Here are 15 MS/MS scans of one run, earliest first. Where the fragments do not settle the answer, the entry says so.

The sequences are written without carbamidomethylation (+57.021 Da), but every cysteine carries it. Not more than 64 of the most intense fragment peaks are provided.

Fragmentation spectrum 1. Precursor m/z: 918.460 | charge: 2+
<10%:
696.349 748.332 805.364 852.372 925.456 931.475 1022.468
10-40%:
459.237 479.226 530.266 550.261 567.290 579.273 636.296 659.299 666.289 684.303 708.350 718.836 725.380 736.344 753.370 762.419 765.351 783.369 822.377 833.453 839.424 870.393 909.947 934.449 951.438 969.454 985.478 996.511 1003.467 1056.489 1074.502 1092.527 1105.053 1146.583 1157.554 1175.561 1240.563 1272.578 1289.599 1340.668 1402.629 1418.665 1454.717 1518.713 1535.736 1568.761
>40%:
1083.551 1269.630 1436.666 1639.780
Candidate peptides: {"PVANNAWSYATNFVPGK": "99%"}
Fragment matches:
- 762.42: y(7)
- 833.45: y(8)
- 996.51: y(9)
- 1083.55: y(10)
- 1269.63: y(11)
- 1340.67: y(12)
- 1454.72: y(13)
- 1568.76: y(14)
- 1639.78: y(15)
- 567.29: b(6)
- 753.37: b(7)
- 1003.47: b(9)
- 1074.50: b(10)
- 1175.56: b(11)
- 1289.60: b(12)
- 1436.67: b(13)
- 1535.74: b(14)
- 479.23: b(5)-17
- 550.26: b(6)-17
- 736.34: b(7)-17
- 1056.49: b(10)-18
- 1157.55: b(11)-18
- 1272.58: b(12)-17
- 1418.67: b(13)-18
- 1518.71: b(14)-17
- 725.38: a(7)
- 909.95: precursor-17^2

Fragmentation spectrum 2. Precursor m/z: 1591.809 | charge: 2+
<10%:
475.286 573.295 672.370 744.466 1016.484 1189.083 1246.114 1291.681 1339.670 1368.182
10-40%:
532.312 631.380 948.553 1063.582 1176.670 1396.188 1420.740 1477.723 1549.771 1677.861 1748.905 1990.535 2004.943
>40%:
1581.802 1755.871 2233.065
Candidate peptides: {"IIYGGSVNGGNSAELAKEEDIDGFLVGGASLK at M+2": "99%"}
Fragment matches:
- 475.29: y(5)
- 532.31: y(6)
- 631.38: y(7)
- 744.47: y(8)
- 948.55: y(10)
- 1063.58: y(11)
- 1176.67: y(12)
- 1291.68: y(13)
- 1420.74: y(14)
- 1549.77: y(15)
- 1677.86: y(16)
- 1748.91: y(17)
- 1189.08: y(24)^2
- 1246.11: y(25)^2
- 1396.19: y(29)^2
- 1477.72: y(30)^2
- 2004.94: b(20)
- 2233.07: b(22)
- 573.30: b(6)-18
- 672.37: b(7)-18
- 1581.80: precursor-18^2

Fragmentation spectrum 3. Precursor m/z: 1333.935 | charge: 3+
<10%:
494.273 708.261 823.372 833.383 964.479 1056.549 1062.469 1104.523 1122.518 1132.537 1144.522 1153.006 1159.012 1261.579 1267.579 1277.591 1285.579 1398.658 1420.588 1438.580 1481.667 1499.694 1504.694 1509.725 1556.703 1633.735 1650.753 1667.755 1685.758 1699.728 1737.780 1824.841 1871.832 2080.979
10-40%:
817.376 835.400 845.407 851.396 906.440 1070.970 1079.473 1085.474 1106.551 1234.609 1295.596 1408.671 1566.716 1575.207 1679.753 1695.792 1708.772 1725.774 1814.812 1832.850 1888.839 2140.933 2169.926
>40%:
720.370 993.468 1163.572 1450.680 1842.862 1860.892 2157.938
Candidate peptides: {"YLGPFSGEPPSYLTGEFPGDYGW(diox)DTAGLSADPETFAR": "90%"}
Fragment matches:
- 494.27: y(4)
- 720.37: y(6)
- 835.40: y(7)
- 906.44: y(8)
- 993.47: y(9)
- 1106.55: y(10)
- 1163.57: y(11)
- 1234.61: y(12)
- 1450.68: y(14)
- 1725.77: y(16)
- 1888.84: y(17)
- 2157.94: y(20)
- 1079.47: y(20)^2
- 1153.01: y(21)^2
- 1575.21: y(29)^2
- 851.40: b(8)
- 1132.54: b(11)
- 1295.60: b(12)
- 1408.67: b(13)
- 1509.73: b(14)
- 1695.79: b(16)
- 1842.86: b(17)
- 1650.75: y(15)-18
- 1070.97: y(20)-17^2
- 833.38: b(8)-18
- 1277.59: b(12)-18
- 1824.84: b(17)-18
- 708.26: internal PGDYGW(diox)

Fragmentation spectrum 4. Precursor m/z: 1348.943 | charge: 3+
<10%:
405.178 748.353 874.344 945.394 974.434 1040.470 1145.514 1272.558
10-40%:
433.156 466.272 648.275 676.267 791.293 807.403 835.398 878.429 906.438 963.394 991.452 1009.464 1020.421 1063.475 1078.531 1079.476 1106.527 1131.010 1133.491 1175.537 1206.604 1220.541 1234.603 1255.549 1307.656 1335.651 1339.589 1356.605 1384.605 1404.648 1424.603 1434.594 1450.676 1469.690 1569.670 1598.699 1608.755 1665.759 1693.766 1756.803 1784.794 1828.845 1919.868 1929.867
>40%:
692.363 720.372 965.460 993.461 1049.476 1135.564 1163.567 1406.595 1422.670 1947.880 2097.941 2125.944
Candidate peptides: none found

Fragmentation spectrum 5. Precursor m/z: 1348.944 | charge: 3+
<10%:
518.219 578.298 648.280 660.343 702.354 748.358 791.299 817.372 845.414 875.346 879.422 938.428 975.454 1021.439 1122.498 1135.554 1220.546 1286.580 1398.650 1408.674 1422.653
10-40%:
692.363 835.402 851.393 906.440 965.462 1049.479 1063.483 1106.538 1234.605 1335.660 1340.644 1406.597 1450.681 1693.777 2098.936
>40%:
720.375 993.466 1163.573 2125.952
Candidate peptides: {"YLGPFSENTPSYLTGEYPGDYGWDTAGLSADPET(fo)FAK": "35%", "another sequence or form": "65%"}
Fragment matches:
- 720.38: y(6)
- 835.40: y(7)
- 906.44: y(8)
- 993.47: y(9)
- 1106.54: y(10)
- 1163.57: y(11)
- 1234.61: y(12)
- 1335.66: y(13)
- 1450.68: y(14)
- 1693.78: y(16)
- 2125.95: y(20)
- 1063.48: y(20)^2
- 578.30: b(5)
- 702.35: y(6)-18
- 817.37: y(7)-18
- 975.45: y(9)-18

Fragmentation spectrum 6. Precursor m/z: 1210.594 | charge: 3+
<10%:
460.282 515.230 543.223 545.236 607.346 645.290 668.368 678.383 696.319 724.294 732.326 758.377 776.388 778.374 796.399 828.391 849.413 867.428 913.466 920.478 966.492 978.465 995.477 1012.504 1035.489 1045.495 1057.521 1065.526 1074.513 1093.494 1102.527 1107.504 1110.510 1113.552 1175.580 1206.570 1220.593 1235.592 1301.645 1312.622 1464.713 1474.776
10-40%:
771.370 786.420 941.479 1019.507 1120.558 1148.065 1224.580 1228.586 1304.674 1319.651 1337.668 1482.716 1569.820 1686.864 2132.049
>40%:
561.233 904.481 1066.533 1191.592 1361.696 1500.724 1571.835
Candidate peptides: {"VAGDGPLGESED(-h2o)LLYPGGSFDPLGLATDPEAFAELK": "20%", "VAGD(-h2o)GPLGESEDLLYPGGSFDPLGLATDPEAFAELK": "5%", "VAGDGPLGES(-h2o)EDLLYPGGSFDPLGLATDPEAFAELK": "5%", "another sequence or form": "70%"}
Fragment matches for the leading candidate:
- 460.28: y(4)
- 607.35: y(5)
- 678.38: y(6)
- 904.48: y(8)
- 1019.51: y(9)
- 1120.56: y(10)
- 1191.59: y(11)
- 1304.67: y(12)
- 1361.70: y(13)
- 1474.78: y(14)
- 1571.84: y(15)
- 786.42: y(15)^2
- 1686.86: y(16)
- 2132.05: y(21)
- 1066.53: y(21)^2
- 1148.07: y(22)^2
- 1057.52: y(21)-18^2
- 778.37: b(9)-18
- 561.23: internal PGGSFD
- 645.29: internal PEAFAE

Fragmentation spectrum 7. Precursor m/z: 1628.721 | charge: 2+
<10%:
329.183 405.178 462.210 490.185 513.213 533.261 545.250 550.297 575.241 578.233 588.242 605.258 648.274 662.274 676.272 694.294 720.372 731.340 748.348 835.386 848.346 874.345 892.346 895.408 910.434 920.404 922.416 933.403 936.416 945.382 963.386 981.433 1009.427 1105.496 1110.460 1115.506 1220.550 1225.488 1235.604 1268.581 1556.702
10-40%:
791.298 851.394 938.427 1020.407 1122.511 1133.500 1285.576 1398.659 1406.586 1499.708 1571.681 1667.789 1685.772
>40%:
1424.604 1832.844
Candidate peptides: {"YLGPFSGESPSYLTGEFPGDYGWDTAGLSAD": "90%"}
Fragment matches:
- 533.26: y(6)
- 1424.60: y(14)
- 1571.68: y(15)
- 851.39: b(8)
- 938.43: b(9)
- 1122.51: b(11)
- 1285.58: b(12)
- 1398.66: b(13)
- 1499.71: b(14)
- 1685.77: b(16)
- 1832.84: b(17)
- 1406.59: y(14)-18
- 910.43: a(9)
- 329.18: internal AGLS
- 605.26: internal PFSGES
- 676.27: internal PGDYGW

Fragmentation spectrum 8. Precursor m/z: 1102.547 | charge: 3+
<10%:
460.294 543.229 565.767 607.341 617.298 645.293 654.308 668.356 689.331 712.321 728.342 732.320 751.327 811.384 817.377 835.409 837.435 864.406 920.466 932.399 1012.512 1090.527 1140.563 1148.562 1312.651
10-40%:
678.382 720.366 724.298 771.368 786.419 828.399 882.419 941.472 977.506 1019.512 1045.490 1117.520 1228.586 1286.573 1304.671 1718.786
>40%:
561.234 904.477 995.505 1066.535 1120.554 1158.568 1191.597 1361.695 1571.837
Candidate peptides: {"GPLGESEDLLYPGGSFDPLGLATDPEAFAELK": "90%"}
Fragment matches:
- 607.34: y(5)
- 678.38: y(6)
- 904.48: y(8)
- 1019.51: y(9)
- 1120.55: y(10)
- 1191.60: y(11)
- 1304.67: y(12)
- 1361.70: y(13)
- 1571.84: y(15)
- 786.42: y(15)^2
- 1066.54: y(21)^2
- 835.41: y(16)-17^2
- 561.23: internal PGGSFD
- 645.29: internal PEAFAE

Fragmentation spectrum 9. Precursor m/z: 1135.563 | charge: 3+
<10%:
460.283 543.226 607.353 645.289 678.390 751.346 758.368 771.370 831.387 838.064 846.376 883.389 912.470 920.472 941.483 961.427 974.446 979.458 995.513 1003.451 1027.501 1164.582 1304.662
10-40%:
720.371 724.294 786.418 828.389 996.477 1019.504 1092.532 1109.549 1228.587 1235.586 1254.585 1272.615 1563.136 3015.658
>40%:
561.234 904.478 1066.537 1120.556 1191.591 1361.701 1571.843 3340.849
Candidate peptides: {"DGPLGEAEDLLYPGGSFDPLGLATDPEAFAELK": "90%"}
Fragment matches:
- 460.28: y(4)
- 607.35: y(5)
- 678.39: y(6)
- 904.48: y(8)
- 1019.50: y(9)
- 1120.56: y(10)
- 1191.59: y(11)
- 1304.66: y(12)
- 1361.70: y(13)
- 1571.84: y(15)
- 786.42: y(15)^2
- 1066.54: y(21)^2
- 1092.53: b(11)-18
- 561.23: internal PGGSFD
- 645.29: internal PEAFAE

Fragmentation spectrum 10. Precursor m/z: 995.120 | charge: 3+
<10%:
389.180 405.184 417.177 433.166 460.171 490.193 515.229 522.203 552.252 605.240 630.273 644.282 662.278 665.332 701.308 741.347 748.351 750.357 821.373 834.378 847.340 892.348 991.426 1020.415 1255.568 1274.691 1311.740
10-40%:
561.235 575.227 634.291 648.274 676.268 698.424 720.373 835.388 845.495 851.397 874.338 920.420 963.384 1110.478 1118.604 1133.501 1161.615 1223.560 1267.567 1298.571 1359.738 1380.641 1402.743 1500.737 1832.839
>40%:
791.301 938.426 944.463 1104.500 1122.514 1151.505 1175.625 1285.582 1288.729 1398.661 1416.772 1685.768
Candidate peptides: {"YLGPFSGESPSYLTGEFPGDYGWDTAGL": "90%"}
Fragment matches:
- 1151.51: y(11)
- 1298.57: y(12)
- 665.33: b(6)
- 851.40: b(8)
- 938.43: b(9)
- 1122.51: b(11)
- 1285.58: b(12)
- 1398.66: b(13)
- 1685.77: b(16)
- 1832.84: b(17)
- 1133.50: y(11)-18
- 920.42: b(9)-18
- 1104.50: b(11)-18
- 1267.57: b(12)-18
- 1380.64: b(13)-18
- 389.18: internal GPFS
- 417.18: internal FPGD
- 490.19: internal PGDYG
- 522.20: internal DYGW

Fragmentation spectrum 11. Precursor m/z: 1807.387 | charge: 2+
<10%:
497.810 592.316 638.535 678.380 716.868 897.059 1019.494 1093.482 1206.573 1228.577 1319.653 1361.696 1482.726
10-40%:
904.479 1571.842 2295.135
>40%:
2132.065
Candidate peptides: {"VAGD(-h2o)GPLGEAEDLLYPGGSFDPLGLATDPEAFAELK": "25%", "VAGDGPLGEAED(-h2o)LLYPGGSFDPLGLATDPEAFAELK": "10%", "another sequence or form": "65%"}
Fragment matches for the leading candidate:
- 678.38: y(6)
- 904.48: y(8)
- 1019.49: y(9)
- 1361.70: y(13)
- 1571.84: y(15)
- 2132.07: y(21)
- 2295.14: y(22)
- 592.32: b(7)
- 1093.48: b(12)
- 1206.57: b(13)
- 1319.65: b(14)
- 1482.73: b(15)

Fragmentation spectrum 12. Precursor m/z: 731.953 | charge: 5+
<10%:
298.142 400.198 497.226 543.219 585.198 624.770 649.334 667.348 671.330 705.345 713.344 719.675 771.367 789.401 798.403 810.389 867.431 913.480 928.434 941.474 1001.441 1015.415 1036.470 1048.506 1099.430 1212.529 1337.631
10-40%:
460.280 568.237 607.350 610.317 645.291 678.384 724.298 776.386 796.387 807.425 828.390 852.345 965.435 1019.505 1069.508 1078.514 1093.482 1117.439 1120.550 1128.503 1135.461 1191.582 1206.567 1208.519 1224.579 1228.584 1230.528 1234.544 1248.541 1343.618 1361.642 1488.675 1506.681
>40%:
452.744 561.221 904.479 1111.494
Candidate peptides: {"VAGDGPLGEAEDLLYPGGSFDPLGLATDPEAFAELK with an aluminium ion in place of three protons (+23.958 Da) (unlocalised)": "40%", "another sequence or form": "60%"}
Fragment matches:
- 460.28: y(4)
- 607.35: y(5)
- 678.38: y(6)
- 807.43: y(7)
- 904.48: y(8)
- 452.74: y(8)^2
- 1019.51: y(9)
- 1120.55: y(10)
- 1191.58: y(11)
- 497.23: b(6)
- 610.32: b(7)
- 667.35: b(8)
- 796.39: b(9)
- 867.43: b(10)
- 1135.46: b(12)
- 1248.54: b(13)
- 1361.64: b(14)
- 789.40: y(7)-18
- 649.33: b(8)-18
- 1117.44: b(12)-18
- 1230.53: b(13)-18
- 1343.62: b(14)-18
- 1506.68: b(15)-18
- 298.14: internal PEA
- 645.29: internal PEAFAE

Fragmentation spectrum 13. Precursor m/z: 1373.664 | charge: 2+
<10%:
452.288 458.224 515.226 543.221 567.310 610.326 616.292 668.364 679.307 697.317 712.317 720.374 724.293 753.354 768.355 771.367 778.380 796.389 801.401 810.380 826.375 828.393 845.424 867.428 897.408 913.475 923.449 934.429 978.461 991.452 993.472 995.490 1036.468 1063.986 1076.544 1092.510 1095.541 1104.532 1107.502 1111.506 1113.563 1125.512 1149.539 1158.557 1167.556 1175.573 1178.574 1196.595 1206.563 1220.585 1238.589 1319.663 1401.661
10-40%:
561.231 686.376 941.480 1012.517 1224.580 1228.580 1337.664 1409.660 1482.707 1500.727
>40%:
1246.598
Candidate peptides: {"VAGDGPLGEAEDLLYPGGSFDPLGLATD": "90%"}
Fragment matches:
- 686.38: y(7)
- 801.40: y(8)
- 1092.51: y(11)
- 1149.54: y(12)
- 1246.60: y(13)
- 1409.66: y(14)
- 610.33: b(7)
- 796.39: b(9)
- 867.43: b(10)
- 1111.51: b(12)
- 1224.58: b(13)
- 1337.66: b(14)
- 1500.73: b(15)
- 458.22: y(5)-18
- 668.36: y(7)-18
- 1228.58: y(13)-18
- 778.38: b(9)-18
- 978.46: b(11)-18
- 1206.56: b(13)-18
- 1319.66: b(14)-18
- 1482.71: b(15)-18
- 452.29: internal PLGLA
- 561.23: internal PGGSFD

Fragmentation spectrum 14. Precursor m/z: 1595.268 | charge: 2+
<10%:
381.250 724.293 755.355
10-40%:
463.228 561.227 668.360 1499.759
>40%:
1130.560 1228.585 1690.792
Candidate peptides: {"VAGNGPLGEAEDLLYPGGSFDPLGLATDPEAF": "60%", "another sequence or form": "40%"}
Fragment matches:
- 463.23: y(4)
- 1130.56: y(11)
- 1690.79: y(17)
- 1499.76: b(15)
- 381.25: internal PLGL
- 561.23: internal PGGSFD

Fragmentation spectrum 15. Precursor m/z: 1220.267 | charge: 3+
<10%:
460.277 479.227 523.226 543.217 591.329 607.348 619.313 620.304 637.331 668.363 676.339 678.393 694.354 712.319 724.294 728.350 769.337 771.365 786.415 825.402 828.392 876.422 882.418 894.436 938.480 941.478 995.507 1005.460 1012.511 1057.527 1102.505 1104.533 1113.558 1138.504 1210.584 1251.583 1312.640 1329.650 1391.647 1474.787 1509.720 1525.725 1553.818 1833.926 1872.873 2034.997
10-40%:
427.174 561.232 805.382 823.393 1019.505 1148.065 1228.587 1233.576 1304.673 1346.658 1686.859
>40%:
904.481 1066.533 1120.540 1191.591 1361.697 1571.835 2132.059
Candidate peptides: unassigned

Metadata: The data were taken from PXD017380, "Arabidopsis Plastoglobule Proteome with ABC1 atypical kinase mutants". The biological material was derived from Arabidopsis thaliana. Recorded for this sample: strain: Col-0; time: 2.5 weeks growth; medium: soil, 16 hour photoperiod. Proteins were digested with trypsin. These spectra were measured on Q Exactive.